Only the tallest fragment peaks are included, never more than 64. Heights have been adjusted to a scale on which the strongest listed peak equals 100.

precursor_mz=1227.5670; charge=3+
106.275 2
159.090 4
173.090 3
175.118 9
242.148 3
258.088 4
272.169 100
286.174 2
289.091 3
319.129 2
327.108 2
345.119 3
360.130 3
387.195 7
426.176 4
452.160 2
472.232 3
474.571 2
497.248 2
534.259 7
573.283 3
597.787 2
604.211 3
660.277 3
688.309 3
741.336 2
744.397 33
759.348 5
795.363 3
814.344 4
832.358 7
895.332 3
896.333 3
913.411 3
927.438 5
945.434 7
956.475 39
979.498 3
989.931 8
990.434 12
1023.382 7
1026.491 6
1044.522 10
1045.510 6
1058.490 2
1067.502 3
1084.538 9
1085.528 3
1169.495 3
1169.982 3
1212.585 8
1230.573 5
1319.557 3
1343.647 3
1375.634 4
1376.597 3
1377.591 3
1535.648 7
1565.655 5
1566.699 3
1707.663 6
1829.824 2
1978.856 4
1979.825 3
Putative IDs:
- TAIADTGSDLVWLQC(cam)APC(cam)SVC(cam)YQQPDPLFDPR: 99%
PTMs: carbamidomethylation on C15, carbamidomethylation on C18 and carbamidomethylation on C21; Calculated monoisotopic mass: 3679.6745 Da; Explained intensity: 76%; Backbone bonds with an ion: 19 of 31
Peaks accounted for:
imm. W: 159.090
b2: 173.090
y1: 175.118
int. LQ: 242.148
int. PC(cam): 258.088
y2: 272.169
b3: 286.174
int. QC(cam): 289.091
int. PC(cam)S-H2O: 327.108
int. PC(cam)S: 345.119
int. QC(cam)A: 360.130
y3: 387.195
b5: 472.232
y4: 534.259
b6: 573.283
y10-H2O^2: 597.787
y6: 744.397
y12-H2O^2: 759.348
b9-H2O: 814.344
b9: 832.358
b10-H2O: 927.438
b10: 945.434
y8: 956.475
y16^2: 989.931
y16^2 iso1: 990.434
b11-H2O: 1026.491
b11: 1044.522
y9-NH3: 1067.502
y9: 1084.538
y19^2: 1169.495
y10: 1212.585
b12: 1230.573
y11: 1375.634
y16: 1978.856

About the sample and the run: The sample comes from Marchantia polymorpha. Conditions of this sample: run type: fraction series; material: thallus with rhizoids; pooled conditions: Tak-1, Tak-2, Mpfer-1, Mpmri-1; extract: strong cation exchange fractionation; fraction: SCX fraction 6. Digestion of the proteins employed trypsin. Mass spectrometer: Q Exactive Plus. Fragmentation method: HCD.